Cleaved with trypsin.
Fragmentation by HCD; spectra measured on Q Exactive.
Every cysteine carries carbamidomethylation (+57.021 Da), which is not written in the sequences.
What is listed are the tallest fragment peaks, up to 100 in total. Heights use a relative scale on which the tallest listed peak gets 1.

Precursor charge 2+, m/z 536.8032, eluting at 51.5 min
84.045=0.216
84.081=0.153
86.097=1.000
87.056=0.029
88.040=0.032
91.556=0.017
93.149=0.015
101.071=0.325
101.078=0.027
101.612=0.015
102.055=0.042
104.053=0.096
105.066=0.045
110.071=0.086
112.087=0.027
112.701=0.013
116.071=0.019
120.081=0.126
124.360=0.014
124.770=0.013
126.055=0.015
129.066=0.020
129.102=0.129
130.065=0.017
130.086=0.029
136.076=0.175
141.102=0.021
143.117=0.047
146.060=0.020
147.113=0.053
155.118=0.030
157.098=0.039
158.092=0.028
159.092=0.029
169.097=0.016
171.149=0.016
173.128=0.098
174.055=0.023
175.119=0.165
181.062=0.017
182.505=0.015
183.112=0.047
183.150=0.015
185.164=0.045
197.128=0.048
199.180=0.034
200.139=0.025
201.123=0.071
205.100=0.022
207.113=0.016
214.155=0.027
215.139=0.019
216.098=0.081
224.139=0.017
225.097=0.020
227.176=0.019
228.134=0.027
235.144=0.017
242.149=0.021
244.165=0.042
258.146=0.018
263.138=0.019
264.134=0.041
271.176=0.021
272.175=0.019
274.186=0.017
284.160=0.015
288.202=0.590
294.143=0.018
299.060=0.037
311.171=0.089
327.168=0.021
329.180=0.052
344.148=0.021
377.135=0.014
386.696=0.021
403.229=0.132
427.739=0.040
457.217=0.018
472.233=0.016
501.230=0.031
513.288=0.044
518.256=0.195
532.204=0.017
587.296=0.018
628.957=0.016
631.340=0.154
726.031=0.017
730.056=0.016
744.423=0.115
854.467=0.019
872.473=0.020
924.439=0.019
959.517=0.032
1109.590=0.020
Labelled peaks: y1+ +R 175.119; y2+ +I 288.202; y3+ +D 403.229; y4+ +N[+0.9840] 518.256; y5+ +L 631.340; y6+ +L 744.423; y7+ +Q 872.473; y8+ +S 959.517; b2+ +LS 201.123; b3+ +Q 329.180; y1-NH3+ 158.092; y2-NH3+ 271.176; y4-NH3+ 501.230; y7-H2O+ 854.467; y7-H2O++ 427.739; b2-H2O+ 183.112; b3-H2O+ 311.171; a2+ 173.128; int. LL-CO 199.180; int. QL-CO 214.155; int. SQ 216.098; int. LL 227.176; int. QL 242.149; imm. Q-NH3 84.045; imm. L/I 86.097; imm. D 88.040; imm. Q 101.071; imm. R-NH3 112.087
Match: LSQLLN[+0.9840]DIR, 0.99
Formula: C46H81N13O16; Error: -0.5 ppm; Order taken from the database: none